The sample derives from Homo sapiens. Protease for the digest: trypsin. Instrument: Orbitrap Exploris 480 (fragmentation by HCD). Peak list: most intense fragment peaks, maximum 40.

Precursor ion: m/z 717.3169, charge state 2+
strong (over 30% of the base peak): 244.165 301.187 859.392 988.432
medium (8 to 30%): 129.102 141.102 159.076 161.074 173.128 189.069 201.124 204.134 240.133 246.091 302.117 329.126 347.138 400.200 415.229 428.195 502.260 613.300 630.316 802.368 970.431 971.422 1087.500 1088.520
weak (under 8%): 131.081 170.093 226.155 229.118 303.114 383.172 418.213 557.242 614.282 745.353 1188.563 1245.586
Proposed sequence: unknown